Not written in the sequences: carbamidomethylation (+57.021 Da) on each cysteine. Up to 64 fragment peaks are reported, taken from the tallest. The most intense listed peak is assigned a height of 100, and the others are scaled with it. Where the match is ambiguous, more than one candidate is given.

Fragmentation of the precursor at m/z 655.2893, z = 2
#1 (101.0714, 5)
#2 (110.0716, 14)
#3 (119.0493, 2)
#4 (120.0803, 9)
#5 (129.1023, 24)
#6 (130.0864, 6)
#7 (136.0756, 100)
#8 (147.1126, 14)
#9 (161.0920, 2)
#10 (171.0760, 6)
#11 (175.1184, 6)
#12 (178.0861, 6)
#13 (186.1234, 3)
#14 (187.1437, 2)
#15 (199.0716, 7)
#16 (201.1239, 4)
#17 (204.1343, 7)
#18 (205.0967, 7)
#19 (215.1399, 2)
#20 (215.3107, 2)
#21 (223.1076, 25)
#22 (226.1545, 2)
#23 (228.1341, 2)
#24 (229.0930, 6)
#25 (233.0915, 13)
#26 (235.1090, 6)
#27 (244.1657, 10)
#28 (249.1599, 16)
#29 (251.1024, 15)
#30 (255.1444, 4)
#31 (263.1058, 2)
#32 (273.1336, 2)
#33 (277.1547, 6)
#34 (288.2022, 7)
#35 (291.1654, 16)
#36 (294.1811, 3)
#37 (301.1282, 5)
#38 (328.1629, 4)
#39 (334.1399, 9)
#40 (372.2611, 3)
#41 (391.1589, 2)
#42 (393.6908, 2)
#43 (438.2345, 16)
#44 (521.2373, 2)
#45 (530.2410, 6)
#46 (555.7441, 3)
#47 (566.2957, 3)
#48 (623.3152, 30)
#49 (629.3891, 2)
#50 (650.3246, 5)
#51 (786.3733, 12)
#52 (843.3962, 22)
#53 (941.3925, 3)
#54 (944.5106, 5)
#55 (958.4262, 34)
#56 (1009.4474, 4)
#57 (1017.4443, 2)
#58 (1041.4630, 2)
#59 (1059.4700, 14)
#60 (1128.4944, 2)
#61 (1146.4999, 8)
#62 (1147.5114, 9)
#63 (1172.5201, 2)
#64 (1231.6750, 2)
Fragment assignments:
m/z 136.0756: Y immonium
m/z 958.4262: y9
m/z 623.3152: y6
m/z 223.1076: a2
m/z 129.1023: y1-H2O
m/z 843.3962: y8
m/z 438.2345: y4
m/z 291.1654: y3
m/z 251.1024: b2
m/z 1059.4700: y10
m/z 147.1126: y1
m/z 233.0915: b2-H2O
m/z 786.3733: y7
m/z 120.0803: F immonium
m/z 334.1399: b3-H2O
m/z 1147.5114: y11 isotope
m/z 1146.4999: y11
m/z 204.1343: y2
m/z 130.0864: y1-NH3
m/z 530.2410: y10(2+)
m/z 235.1090: int(FS)
m/z 101.0714: Q immonium
m/z 566.2957: y5
m/z 186.1234: y2-H2O
m/z 941.3925: y9-NH3
m/z 521.2373: y10-H2O(2+)
m/z 1041.4630: y10-H2O
m/z 1128.4944: y11-H2O
m/z 393.6908: y7(2+)
Interpretation: YSTN(deam)GYGQFSGK
ID confidence: confident
Also possible: none found
PTMs: deamidation on N4 | Calculated monoisotopic mass: 1308.5622 Da | Source protein: Uncharacterized protein (A0A7M7G6R3) | Protein positions: 57-68 | Taxon: Nasonia vitripennis | Neutral mass: 1308.564 Da

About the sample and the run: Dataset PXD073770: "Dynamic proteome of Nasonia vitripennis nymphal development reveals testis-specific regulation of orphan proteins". The sample comes from Nasonia vitripennis. enzyme=trypsin. Instrument = Q Exactive HF.